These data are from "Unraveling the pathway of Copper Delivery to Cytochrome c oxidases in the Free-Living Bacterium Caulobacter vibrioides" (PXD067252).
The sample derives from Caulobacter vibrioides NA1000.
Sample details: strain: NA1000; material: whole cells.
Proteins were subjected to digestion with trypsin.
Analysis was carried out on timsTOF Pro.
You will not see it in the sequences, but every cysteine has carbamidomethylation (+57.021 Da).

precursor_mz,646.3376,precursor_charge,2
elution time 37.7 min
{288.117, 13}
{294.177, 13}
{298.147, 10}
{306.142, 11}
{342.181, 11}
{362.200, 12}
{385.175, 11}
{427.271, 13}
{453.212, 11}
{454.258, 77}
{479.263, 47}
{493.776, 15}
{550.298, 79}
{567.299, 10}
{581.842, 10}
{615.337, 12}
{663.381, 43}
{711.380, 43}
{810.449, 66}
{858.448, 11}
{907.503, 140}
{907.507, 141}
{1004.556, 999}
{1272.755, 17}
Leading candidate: SAEPPFIAGGAFK
Estimated probability: 99%
Modified residues: none | Monoisotopic mass: 1290.6608 Da | Share of listed intensity explained: 83% | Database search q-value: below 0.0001 | Protein's organism: Caulobacter vibrioides | Observed mass: 1290.661 Da
Fragment annotation: 288.117 -> b3 | 294.177 -> y2 | 342.181 -> internal PPF | 385.175 -> b4 | 454.258 -> y9^2 | 479.263 -> y5 | 550.298 -> y6 | 567.299 -> y11^2 | 663.381 -> y7 | 810.449 -> y8 | 907.503 -> y9 | 1004.556 -> y10